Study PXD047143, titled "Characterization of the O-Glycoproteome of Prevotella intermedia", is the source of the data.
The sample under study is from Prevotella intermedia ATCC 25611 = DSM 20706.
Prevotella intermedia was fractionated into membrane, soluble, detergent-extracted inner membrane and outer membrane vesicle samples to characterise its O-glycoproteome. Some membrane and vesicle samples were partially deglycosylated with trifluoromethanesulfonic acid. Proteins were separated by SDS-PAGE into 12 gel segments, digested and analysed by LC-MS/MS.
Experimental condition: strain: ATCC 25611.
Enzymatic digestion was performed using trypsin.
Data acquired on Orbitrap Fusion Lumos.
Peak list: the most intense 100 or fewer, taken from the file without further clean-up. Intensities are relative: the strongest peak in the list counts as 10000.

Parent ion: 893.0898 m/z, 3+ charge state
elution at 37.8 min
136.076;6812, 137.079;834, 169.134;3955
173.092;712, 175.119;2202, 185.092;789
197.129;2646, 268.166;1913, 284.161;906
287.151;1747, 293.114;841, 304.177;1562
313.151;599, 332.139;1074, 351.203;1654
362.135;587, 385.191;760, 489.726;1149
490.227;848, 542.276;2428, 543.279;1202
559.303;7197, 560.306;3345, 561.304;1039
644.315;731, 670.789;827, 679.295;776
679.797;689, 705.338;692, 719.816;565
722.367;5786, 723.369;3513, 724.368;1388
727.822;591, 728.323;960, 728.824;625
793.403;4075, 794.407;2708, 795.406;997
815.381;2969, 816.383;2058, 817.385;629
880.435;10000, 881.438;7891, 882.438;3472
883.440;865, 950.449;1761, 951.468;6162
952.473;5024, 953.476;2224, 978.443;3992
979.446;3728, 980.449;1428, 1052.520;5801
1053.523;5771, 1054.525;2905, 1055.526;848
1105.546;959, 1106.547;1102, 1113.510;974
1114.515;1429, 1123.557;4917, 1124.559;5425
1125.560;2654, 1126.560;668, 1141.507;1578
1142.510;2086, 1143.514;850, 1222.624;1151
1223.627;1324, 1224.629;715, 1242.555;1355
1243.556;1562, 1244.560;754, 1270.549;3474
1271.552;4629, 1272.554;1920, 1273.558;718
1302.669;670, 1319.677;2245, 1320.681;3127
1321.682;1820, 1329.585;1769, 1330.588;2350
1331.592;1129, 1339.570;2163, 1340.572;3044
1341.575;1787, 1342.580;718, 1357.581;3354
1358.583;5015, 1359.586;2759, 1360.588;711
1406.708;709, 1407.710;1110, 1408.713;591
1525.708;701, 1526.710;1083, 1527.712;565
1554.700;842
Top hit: FRPNEGNYYESPIATTSAYPLMR, probability 90%
Mods: none; Formula: C120H177N31O37S; Theoretical neutral mass: 2676.2642 Da; Bonds covered: 9 of 22; Observed mass: 2676.248 Da
Identified fragments: 175.119 (y1), 304.177 (b2), 644.315 (b5), 815.381 (b7), 978.443 (b8), 489.726 (b8²⁺), 1141.507 (b9), 1270.549 (b10), 1357.581 (b11), 679.295 (b11²⁺), 727.822 (b12²⁺), 287.151 (b2-NH3), 1339.570 (b11-H2O), 950.449 (a8), 1113.510 (a9), 1242.555 (a10), 1329.585 (a11), 136.076 (Imm-Y), 137.079 (Imm-Y M+1), 490.227 (b8²⁺ M+1), 679.797 (b11²⁺ M+1), 728.323 (b12²⁺ M+1), 728.824 (b12²⁺ M+2), 816.383 (b7 M+1), 817.385 (b7 M+2), 979.446 (b8 M+1), 980.449 (b8 M+2), 1142.510 (b9 M+1), 1143.514 (b9 M+2), 1243.556 (a10 M+1), 1244.560 (a10 M+2), 1271.552 (b10 M+1), 1272.554 (b10 M+2), 1273.558 (b10 M+3), 1330.588 (a11 M+1), 1331.592 (a11 M+2), 1340.572 (b11-H2O M+1), 1341.575 (b11-H2O M+2), 1342.580 (b11-H2O M+3), 1358.583 (b11 M+1), 1359.586 (b11 M+2), 1360.588 (b11 M+3)